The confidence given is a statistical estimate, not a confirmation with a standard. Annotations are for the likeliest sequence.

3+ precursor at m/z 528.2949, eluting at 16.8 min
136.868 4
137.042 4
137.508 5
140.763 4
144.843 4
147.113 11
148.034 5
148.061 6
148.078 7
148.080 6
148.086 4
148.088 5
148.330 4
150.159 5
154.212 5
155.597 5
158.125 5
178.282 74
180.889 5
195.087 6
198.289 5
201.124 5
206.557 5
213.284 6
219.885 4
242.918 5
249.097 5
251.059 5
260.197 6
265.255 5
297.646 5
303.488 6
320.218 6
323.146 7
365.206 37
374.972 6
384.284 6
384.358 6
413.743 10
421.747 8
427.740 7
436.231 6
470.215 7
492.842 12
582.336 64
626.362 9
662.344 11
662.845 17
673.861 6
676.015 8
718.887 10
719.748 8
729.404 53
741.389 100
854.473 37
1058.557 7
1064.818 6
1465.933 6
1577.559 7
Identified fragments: y1 +K at 147.113, y2 +I at 260.197, y5 +GHQ at 582.336, y6 +F at 729.404, y6²⁺ at 365.206, y7²⁺ +I at 421.747, b5 at 626.362, b6 +D at 741.389, b7 +I at 854.473, b7²⁺ at 427.740, b9 +FG at 1058.557, b11²⁺ +HQ at 662.344, b12²⁺ +I at 718.887, int. GH at 195.087, int. GHQ at 323.146, int. GHQI at 436.231, int. FGHQ at 470.215, b11²⁺ iso1 at 662.845
Candidate sequences:
1. LRQLDDIFGHQIK (almost certain)
PTMs: none
Formula: C71H115N21O20
Theoretical neutral mass: 1581.8627 Da
Mass error: +0.1 ppm
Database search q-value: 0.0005
Organism: Bacillus subtilis
Stretches of unproven order: L1-D5, H10-Q11

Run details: Sample source (organism): Bacillus subtilis subsp. subtilis str. 168. Conditions of this sample: strain: 168; material: cells, soluble proteome; treatment: in-cell crosslinking with DSSO; extract: crosslinked peptides enriched by cation exchange and size exclusion chromatography. Digestion protease: trypsin. Recorded on Orbitrap Fusion Lumos.